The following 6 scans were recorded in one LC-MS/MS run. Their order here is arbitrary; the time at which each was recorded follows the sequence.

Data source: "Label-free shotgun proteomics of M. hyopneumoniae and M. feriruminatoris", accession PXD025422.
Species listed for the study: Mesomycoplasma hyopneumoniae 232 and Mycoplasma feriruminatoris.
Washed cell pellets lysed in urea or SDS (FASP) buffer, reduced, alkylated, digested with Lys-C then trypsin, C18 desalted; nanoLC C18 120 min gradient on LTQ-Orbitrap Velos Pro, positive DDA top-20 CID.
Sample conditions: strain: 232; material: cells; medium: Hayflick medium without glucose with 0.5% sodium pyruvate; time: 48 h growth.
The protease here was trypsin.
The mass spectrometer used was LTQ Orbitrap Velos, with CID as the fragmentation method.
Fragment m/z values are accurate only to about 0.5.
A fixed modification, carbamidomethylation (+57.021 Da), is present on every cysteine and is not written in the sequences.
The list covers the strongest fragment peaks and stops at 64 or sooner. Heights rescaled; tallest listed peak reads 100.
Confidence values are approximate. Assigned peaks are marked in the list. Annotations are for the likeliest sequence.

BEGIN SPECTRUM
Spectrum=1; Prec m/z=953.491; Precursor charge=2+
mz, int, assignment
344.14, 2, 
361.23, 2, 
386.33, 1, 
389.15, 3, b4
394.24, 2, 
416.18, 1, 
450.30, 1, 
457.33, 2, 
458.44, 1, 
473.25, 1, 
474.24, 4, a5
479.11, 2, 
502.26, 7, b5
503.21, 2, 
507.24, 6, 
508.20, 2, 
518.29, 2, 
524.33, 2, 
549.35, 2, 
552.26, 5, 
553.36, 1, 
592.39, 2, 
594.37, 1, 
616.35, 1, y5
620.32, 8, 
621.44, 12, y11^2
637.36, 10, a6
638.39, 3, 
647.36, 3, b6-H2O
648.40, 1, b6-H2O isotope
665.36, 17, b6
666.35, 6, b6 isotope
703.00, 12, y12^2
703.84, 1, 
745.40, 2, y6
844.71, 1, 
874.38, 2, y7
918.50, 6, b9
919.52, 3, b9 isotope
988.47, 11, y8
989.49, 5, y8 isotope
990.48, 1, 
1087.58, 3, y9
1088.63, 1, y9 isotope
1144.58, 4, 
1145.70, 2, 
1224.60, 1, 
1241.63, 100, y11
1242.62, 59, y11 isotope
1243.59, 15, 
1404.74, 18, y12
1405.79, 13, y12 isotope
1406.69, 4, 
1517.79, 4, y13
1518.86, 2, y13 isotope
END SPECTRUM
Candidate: AFGLLYPGVNEELEQAR 0.99
Retention time: 90.6 min

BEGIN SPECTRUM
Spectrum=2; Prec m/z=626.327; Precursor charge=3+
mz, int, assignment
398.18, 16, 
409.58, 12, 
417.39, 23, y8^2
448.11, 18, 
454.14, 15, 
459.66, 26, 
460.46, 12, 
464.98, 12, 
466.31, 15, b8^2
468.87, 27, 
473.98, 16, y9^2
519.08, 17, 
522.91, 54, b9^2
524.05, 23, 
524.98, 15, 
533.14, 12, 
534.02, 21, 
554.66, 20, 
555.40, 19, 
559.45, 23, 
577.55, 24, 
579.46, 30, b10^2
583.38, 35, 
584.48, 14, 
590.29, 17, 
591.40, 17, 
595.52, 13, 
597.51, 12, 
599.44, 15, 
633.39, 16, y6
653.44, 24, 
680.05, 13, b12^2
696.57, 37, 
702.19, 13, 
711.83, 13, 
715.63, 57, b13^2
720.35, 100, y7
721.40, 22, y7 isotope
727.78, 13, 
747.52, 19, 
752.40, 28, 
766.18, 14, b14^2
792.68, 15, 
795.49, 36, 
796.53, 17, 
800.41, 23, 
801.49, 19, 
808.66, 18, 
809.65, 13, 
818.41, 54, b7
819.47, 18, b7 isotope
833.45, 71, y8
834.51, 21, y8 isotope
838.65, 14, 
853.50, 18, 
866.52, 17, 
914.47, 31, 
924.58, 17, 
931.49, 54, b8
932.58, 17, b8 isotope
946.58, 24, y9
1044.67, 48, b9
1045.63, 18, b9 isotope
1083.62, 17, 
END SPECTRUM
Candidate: FIENANEIILSNATAEK 0.99
Retention time: 75.6 min

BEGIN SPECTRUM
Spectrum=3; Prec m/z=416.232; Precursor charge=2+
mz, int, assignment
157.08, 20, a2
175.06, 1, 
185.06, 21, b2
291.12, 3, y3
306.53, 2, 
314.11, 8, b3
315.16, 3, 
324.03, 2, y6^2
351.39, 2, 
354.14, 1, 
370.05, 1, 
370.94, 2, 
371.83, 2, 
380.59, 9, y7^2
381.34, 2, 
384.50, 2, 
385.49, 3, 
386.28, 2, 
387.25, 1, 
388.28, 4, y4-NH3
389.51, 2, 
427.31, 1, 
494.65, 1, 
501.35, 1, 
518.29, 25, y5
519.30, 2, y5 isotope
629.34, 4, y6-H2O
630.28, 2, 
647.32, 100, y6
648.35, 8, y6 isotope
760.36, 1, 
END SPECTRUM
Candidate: ALEINGSK 0.99
Retention time: 29.2 min

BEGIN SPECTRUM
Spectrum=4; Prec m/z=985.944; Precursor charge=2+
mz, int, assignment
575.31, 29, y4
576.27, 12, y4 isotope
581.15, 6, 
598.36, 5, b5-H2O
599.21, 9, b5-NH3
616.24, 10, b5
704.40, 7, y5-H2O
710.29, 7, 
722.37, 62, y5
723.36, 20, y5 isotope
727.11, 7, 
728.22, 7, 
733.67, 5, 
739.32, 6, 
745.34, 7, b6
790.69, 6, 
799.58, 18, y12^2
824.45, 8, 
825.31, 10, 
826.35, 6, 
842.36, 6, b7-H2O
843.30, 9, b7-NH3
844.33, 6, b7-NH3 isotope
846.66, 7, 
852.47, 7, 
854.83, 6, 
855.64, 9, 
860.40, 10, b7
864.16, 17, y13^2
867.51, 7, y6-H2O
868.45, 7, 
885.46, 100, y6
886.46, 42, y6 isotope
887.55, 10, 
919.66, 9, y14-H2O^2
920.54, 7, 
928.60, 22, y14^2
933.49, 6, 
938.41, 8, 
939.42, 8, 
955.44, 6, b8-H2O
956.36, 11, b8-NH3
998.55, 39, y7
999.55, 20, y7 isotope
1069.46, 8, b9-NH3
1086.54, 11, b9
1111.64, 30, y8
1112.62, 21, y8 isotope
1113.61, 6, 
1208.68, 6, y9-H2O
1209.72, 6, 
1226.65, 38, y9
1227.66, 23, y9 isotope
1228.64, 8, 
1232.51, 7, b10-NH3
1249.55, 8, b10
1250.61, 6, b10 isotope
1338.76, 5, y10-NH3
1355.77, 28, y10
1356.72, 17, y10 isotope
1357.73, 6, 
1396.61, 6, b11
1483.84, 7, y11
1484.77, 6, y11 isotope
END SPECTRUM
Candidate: DEENQEDILYFYQHK 0.99
Retention time: 76.8 min

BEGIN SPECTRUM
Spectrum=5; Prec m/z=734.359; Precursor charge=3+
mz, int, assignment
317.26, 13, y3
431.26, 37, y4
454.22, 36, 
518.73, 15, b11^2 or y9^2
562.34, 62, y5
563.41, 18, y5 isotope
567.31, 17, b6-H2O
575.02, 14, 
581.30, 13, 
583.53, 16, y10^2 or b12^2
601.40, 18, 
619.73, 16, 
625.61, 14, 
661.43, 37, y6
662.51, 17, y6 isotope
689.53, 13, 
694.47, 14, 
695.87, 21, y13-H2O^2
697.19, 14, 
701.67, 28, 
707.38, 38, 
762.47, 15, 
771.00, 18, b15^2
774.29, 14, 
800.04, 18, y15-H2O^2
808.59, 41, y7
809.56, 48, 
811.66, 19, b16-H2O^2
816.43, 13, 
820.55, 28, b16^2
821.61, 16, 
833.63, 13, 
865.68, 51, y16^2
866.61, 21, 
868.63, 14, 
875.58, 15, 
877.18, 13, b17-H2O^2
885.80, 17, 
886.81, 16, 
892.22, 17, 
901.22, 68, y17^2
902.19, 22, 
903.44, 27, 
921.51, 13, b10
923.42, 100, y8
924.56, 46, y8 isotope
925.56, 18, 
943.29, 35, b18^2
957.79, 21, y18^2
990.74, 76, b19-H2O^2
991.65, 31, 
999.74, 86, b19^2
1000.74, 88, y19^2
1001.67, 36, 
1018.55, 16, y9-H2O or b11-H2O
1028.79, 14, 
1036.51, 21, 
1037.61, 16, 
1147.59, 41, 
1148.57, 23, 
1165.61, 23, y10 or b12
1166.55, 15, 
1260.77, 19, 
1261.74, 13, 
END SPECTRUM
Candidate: EASLAIAHGADEIDM[Oxidation]VMNIGK 0.99
Retention time: 89.4 min

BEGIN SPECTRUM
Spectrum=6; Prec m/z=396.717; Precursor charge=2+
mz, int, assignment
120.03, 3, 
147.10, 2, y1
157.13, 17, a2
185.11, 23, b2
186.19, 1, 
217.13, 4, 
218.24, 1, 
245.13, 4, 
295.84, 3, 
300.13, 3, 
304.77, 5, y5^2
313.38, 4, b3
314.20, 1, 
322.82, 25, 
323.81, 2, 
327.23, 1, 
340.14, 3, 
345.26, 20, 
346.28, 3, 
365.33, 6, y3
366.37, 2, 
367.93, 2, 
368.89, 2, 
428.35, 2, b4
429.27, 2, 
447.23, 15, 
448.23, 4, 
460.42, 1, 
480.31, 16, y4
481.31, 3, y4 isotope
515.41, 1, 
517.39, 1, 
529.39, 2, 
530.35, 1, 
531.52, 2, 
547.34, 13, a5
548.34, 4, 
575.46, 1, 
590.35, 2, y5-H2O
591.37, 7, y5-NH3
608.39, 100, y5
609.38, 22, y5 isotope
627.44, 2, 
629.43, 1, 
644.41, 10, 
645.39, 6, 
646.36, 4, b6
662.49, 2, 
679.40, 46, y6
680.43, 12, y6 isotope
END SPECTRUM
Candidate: IAQDFAK 0.99
Retention time: 30.6 min